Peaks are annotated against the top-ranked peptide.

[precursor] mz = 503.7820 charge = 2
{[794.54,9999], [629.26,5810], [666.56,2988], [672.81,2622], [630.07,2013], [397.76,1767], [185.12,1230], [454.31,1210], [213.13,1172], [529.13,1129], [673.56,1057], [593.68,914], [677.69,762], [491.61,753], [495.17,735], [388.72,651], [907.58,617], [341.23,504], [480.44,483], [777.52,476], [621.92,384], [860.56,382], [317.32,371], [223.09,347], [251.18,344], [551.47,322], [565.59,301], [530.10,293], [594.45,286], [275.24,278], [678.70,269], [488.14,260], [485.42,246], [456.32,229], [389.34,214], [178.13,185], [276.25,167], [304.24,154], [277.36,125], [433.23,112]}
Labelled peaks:
| m/z | ion |
|---|---|
| 317.32 | y3 +GLK |
| 480.44 | y4 +Y |
| 551.47 | y5 +A |
| 666.56 | y6 +D |
| 794.54 | y7 +Q |
| 397.76 | y7 2+ |
| 907.58 | y8 +L |
| 454.31 | y8 2+ |
| 213.13 | b2 +VL |
| 341.23 | b3 +Q |
| 456.32 | b4 +D |
| 860.56 | b8 |
| 777.52 | y7-NH3 |
| 673.56 | b6-NH3 |
| 185.12 | a2 |
Candidates:
- VLQDAYGLK (secure, 99%)
Modified residues: none
Error: -0.0 ppm
Explained intensity: 54%
Protein's organism: Staphylococcus aureus
Residues whose order the peaks leave open: G7-L8

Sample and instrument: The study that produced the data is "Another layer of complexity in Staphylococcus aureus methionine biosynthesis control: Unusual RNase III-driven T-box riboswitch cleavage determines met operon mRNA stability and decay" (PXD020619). The sample material stems from Staphylococcus aureus subsp. aureus str. Newman. Proteins were cut into peptides with trypsin. Fragment m/z values are accurate only to about 0.5.